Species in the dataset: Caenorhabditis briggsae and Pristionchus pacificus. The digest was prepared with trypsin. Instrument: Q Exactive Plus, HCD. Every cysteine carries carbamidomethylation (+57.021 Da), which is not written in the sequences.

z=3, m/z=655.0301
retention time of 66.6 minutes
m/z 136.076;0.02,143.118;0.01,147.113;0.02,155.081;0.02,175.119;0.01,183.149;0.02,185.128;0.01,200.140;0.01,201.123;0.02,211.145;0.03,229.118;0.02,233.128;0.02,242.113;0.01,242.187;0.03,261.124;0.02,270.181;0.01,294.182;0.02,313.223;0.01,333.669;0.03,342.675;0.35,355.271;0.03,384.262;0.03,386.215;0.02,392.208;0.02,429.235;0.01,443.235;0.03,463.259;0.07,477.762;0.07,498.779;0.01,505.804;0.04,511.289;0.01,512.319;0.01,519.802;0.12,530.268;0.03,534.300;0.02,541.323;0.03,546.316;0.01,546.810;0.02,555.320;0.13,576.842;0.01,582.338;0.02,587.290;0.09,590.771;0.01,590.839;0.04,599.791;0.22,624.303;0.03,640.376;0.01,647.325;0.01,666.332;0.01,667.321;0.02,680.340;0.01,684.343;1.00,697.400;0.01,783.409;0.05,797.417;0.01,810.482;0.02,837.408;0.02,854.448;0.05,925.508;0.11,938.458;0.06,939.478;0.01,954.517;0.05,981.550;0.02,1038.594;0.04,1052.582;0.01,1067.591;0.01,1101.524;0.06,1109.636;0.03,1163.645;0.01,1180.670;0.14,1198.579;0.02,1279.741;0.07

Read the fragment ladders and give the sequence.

The neutral mass is 1962.068 Da for the 3+ precursor at m/z 655.0301.

The y series is read from the C-terminus and starts from water plus a proton (19.018):
y1 175.119: +156.101 = R
y 386.215: +211.096 = a gap, perhaps N + P
y 443.235: +57.020 = G
y 530.268: +87.033 = S
y 587.290: +57.022 = G
y 684.343: +97.053 = P
y 783.409: +99.066 = V
y 854.448: +71.039 = A
Taking the last y ion from MH+ leaves 1108.63 = a stretch that the mass alone does not identify

We read the b series from the N-terminus, starting from a proton (1.007):
b2 242.187: +241.180 = a gap, perhaps K + L/I
b3 313.223: +71.036 = A
b4 384.262: +71.039 = A
b5 512.319: +128.057 = Q
b6 640.376: +128.057 = Q
b7 697.400: +57.024 = G
b8 810.482: +113.082 = L/I
b9 925.508: +115.026 = D
b10 1038.594: +113.086 = L/I
b11 1109.636: +71.042 = A
b12 1180.670: +71.034 = A
b13 1279.741: +99.071 = V

Partial sequence: {241.180}AAQQGLDLAAVPGSG{211.096}R. Any L could be I.

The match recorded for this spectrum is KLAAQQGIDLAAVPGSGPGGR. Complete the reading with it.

KL accounts for the 241.180 gap (calc. 241.179).
PGG accounts for the 211.096 gap (calc. 211.096).
Calculated mass 1962.065 Da; observed 1962.068 Da.

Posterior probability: 0.99
Interpreted peaks: y8 684.343; y8++ 342.675; b12 1180.670; b11++ 555.320; b10++ 519.802; b9 925.508; y7 587.290; b13 1279.741; b9++ 463.259; y10 854.448; y9 783.409; b12++ 590.839; b10 1038.594; b11 1109.636; y5 443.235; y6 530.268; b2 242.187; y8-H2O++ 333.669; b4 384.262; y9++ 392.208; b11-NH3++ 546.810; internal PG 155.081; y4 386.215; b8 810.482; internal ID-CO 201.123; y8-NH3 667.321; internal ID 229.118; b6 640.376; y1 175.119; b11-H2O++ 546.316; y8-H2O 666.332; b10-NH3++ 511.289; b12-NH3 1163.645; b3 313.223; internal LA 185.128; b5 512.319; b7 697.400; internal PGS 242.113